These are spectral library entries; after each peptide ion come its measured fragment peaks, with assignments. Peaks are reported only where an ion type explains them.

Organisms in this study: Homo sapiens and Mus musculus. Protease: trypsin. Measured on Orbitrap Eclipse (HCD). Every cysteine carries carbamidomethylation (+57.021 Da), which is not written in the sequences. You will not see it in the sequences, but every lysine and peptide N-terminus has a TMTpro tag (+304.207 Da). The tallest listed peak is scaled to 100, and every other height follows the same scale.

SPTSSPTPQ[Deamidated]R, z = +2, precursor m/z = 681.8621
mass=158.092, height=10 = y1-NH3
mass=175.118, height=73 = y1
mass=305.214, height=19 = intact tag
mass=364.251, height=27 = a1
mass=373.172, height=11 = PTSS internal
mass=384.187, height=91 = y3-NH3
mass=392.246, height=72 = b1
mass=401.214, height=33 = y3
mass=582.288, height=18 = y5-NH3
mass=599.315, height=28 = y5
mass=659.367, height=11 = b4-H2O
mass=672.856, height=17 = precursor-H2O++
mass=677.378, height=24 = b4
mass=686.346, height=16 = y6
mass=736.413, height=8 = a5
mass=746.401, height=19 = b5-H2O
mass=764.410, height=28 = b5
mass=773.377, height=18 = y7
mass=874.418, height=7 = y8
mass=934.515, height=9 = a7
mass=953.475, height=6 = y9-H2O
mass=954.450, height=12 = y9-NH3
mass=962.509, height=24 = b7
mass=971.477, height=100 = y9
Probability: 98%

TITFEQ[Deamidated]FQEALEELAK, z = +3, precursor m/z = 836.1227
mass=120.081, height=59 = immonium F
mass=157.133, height=6 = AL-CO internal
mass=185.128, height=6 = AL internal
mass=201.087, height=3 = EA internal
mass=215.139, height=5 = IT internal
mass=231.112, height=6 = TF-H2O internal
mass=240.098, height=6 = QE-H2O internal
mass=241.082, height=18 = EQ[Deamidated]-H2O internal
mass=243.134, height=9 = LE internal
mass=249.123, height=5 = TF internal
mass=258.108, height=17 = QE internal
mass=259.092, height=16 = EQ[Deamidated] internal
mass=259.108, height=5 = FE-H2O internal
mass=276.134, height=19 = FQ internal
mass=277.118, height=11 = FE internal
mass=305.215, height=10 = intact tag
mass=314.171, height=4 = EAL internal
mass=329.145, height=8 = QEA internal
mass=372.177, height=5 = LEE internal
mass=388.150, height=9 = FEQ[Deamidated]-H2O internal
mass=405.177, height=9 = Q[Deamidated]FQ internal
mass=406.161, height=5 = FEQ[Deamidated] internal
mass=406.262, height=13 = b1
mass=451.320, height=57 = y1
mass=491.351, height=3 = a2
mass=501.336, height=3 = b2-H2O
mass=519.346, height=27 = b2
mass=522.357, height=56 = y2
mass=602.383, height=11 = b3-H2O
mass=620.394, height=40 = b3
mass=635.441, height=23 = y3
mass=739.467, height=5 = a4
mass=749.451, height=8 = b4-H2O
mass=764.484, height=13 = y4
mass=767.462, height=39 = b4
mass=868.509, height=4 = a5
mass=875.514, height=5 = y5-H2O
mass=893.525, height=11 = y5
mass=896.504, height=49 = b5
mass=997.554, height=7 = a6
mass=1006.611, height=5 = y6
mass=1007.536, height=5 = b6-H2O
mass=1025.547, height=100 = b6
mass=1144.618, height=6 = a7
mass=1154.604, height=4 = b7-H2O
mass=1172.615, height=28 = b7
mass=1300.673, height=5 = b8
mass=1429.715, height=5 = b9
Probability: 99%

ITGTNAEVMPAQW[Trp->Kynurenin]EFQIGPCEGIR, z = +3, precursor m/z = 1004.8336
mass=141.102, height=11 = PA-CO internal
mass=169.097, height=14 = PA internal
mass=175.119, height=24 = y1
mass=201.087, height=9 = AE internal
mass=276.135, height=7 = FQ internal
mass=297.156, height=29 = PAQ internal
mass=305.215, height=18 = intact tag
mass=345.225, height=30 = y3
mass=390.304, height=20 = a1
mass=418.299, height=62 = b1
mass=444.155, height=9 = GPCE internal
mass=474.267, height=8 = y4
mass=487.231, height=10 = PAQW[Trp->Kynurenin] internal
mass=519.347, height=24 = b2
mass=576.368, height=27 = b3
mass=616.274, height=8 = PAQW[Trp->Kynurenin]E internal
mass=659.405, height=13 = b4-H2O
mass=677.416, height=30 = b4
mass=714.324, height=7 = y6-NH3
mass=731.351, height=23 = y6
mass=771.345, height=11 = y7-NH3
mass=788.372, height=100 = y7
mass=791.458, height=47 = b5
mass=834.500, height=7 = a6
mass=862.495, height=34 = b6
mass=901.456, height=33 = y8
mass=963.544, height=17 = a7
mass=974.518, height=7 = b7-NH3
mass=991.538, height=95 = b7
mass=1029.514, height=17 = y9
mass=1090.606, height=41 = b8
mass=1176.582, height=32 = y10
mass=1221.645, height=14 = b9
mass=1305.622, height=18 = y11
mass=1478.670, height=9 = y12-NH3
mass=1495.699, height=12 = y12
mass=1791.846, height=20 = y15
Probability: 90%

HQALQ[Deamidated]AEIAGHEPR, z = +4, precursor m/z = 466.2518
mass=157.134, height=13 = AL-CO internal
mass=158.092, height=6 = y1-NH3
mass=167.093, height=7 = GH-CO internal
mass=173.092, height=9 = Q[Deamidated]A-CO internal
mass=175.119, height=28 = y1
mass=185.128, height=9 = AL internal
mass=195.088, height=14 = GH internal
mass=201.087, height=15 = Q[Deamidated]A internal
mass=215.139, height=11 = LQ[Deamidated]-CO internal
mass=221.640, height=19 = b1++
mass=243.134, height=15 = LQ[Deamidated] internal
mass=255.145, height=14 = y2-NH3
mass=266.125, height=14 = AGH internal
mass=267.109, height=11 = HE internal
mass=269.640, height=13 = y4++
mass=272.172, height=100 = y2
mass=285.670, height=78 = b2++
mass=298.151, height=10 = y5++
mass=305.215, height=25 = intact tag
mass=312.675, height=11 = b3-NH3++
mass=314.171, height=13 = ALQ[Deamidated] internal
mass=321.188, height=77 = b3++
mass=324.130, height=14 = GHE internal
mass=330.130, height=5 = Q[Deamidated]AE internal
mass=333.670, height=5 = y6++
mass=369.217, height=6 = b4-NH3++
mass=377.730, height=23 = b4++
mass=395.167, height=14 = AGHE internal
mass=401.214, height=12 = y3
mass=414.279, height=34 = a1
mass=433.738, height=8 = b5-NH3++
mass=442.252, height=29 = b5++
mass=442.273, height=89 = b1
mass=469.257, height=5 = b6-NH3++
mass=477.770, height=15 = b6++
mass=538.273, height=12 = y4
mass=542.291, height=5 = b7++
mass=570.332, height=12 = b2
mass=595.294, height=40 = y5
mass=641.369, height=14 = b3
mass=666.331, height=53 = y6
mass=779.415, height=17 = y7
mass=908.457, height=10 = y8
mass=979.493, height=10 = y9
mass=1108.535, height=6 = y10
Probability: 99%